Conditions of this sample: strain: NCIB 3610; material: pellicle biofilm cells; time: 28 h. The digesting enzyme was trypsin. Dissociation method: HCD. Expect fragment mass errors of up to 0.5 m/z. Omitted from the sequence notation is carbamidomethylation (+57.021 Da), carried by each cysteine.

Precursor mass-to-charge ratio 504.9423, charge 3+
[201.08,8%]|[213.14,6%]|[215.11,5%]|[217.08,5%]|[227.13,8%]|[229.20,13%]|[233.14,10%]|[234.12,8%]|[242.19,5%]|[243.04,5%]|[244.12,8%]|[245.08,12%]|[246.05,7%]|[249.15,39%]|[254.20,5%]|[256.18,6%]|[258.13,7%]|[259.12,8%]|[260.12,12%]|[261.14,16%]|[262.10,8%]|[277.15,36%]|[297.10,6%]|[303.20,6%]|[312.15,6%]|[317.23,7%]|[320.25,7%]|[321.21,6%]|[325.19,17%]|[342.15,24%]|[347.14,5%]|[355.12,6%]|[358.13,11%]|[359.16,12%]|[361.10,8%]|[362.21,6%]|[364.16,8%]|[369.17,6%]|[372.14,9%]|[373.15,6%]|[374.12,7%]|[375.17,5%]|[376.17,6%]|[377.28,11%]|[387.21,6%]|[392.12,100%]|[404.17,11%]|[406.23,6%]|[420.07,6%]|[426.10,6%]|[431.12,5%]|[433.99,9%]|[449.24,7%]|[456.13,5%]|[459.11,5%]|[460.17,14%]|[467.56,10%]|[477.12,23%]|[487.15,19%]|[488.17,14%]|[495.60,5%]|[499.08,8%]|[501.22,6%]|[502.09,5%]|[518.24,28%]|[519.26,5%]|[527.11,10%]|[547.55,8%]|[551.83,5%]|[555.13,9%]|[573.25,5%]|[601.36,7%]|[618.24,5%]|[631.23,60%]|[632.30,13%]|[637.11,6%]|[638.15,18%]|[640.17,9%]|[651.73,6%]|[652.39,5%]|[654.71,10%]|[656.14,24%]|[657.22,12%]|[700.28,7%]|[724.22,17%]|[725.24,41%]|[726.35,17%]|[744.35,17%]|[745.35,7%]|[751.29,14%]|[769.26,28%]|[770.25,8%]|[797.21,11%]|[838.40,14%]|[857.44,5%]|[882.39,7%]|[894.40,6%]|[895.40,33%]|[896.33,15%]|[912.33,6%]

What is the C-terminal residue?
K, that is, lysine.

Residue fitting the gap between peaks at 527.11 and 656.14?
With a residue mass of 129.04, glutamate (E) matches the gap of 129.03.

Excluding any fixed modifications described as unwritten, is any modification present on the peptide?
No.

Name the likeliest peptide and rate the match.
TPPCAELIINSGIK
P(correct): 0.99

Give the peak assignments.
260.12: y2
317.23: y3
404.17: y4
456.13: b4
501.22: y5-17
518.24: y5
519.26: y5 iso1
527.11: b5
555.13: b10(2+)
631.23: y6
632.30: y6 iso1
638.15: b6-18
656.14: b6
657.22: b6 iso1
744.35: y7
745.35: y7 iso1
751.29: b7-18
769.26: b7
770.25: b7 iso1
857.44: y8
882.39: b8

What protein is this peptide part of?
Riboflavin biosynthesis protein RibD (ribD, P17618), residues 80 to 93.

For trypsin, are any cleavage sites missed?
None present.

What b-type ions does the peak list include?
b4, b5, b6, b7, b8 and b10.